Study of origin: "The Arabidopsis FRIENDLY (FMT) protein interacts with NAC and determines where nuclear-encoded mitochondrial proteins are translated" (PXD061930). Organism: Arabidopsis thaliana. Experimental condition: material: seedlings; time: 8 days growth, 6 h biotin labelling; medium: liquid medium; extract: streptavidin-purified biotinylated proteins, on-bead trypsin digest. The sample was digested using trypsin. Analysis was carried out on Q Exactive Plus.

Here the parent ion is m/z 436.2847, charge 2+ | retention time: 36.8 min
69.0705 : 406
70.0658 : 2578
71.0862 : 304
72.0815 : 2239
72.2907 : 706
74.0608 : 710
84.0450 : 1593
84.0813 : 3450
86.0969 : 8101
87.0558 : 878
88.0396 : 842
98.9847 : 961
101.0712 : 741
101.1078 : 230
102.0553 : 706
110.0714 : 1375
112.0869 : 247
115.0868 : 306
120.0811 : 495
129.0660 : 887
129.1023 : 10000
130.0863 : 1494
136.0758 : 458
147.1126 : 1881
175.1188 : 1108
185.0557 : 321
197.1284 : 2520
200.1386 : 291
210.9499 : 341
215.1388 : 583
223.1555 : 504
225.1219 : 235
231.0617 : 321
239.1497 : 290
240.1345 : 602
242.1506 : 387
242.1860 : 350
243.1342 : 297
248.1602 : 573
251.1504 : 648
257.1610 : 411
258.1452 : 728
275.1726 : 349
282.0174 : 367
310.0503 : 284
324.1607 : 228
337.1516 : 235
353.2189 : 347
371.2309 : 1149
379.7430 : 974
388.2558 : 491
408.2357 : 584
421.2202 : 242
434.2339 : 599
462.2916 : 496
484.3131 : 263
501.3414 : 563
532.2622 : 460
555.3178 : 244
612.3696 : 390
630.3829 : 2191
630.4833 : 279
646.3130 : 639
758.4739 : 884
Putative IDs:
1. IKEILQK: 80%
2. LKEILQK: 15%
Labelled peaks under the best match: 84.0450 imm E-H2O; 84.0813 imm K-NH3; 86.0969 imm L/I; 101.0712 imm Q; 101.1078 imm K; 102.0553 imm E; 129.1023 y1-H2O; 130.0863 y1-NH3; 147.1126 y1; 242.1860 b2; 257.1610 y2-H2O; 258.1452 y2-NH3; 275.1726 y2; 353.2189 b3-H2O; 371.2309 b3; 379.7430 y6^2; 388.2558 y3; 484.3131 b4; 501.3414 y4; 612.3696 y5-H2O; 630.3829 y5; 758.4739 y6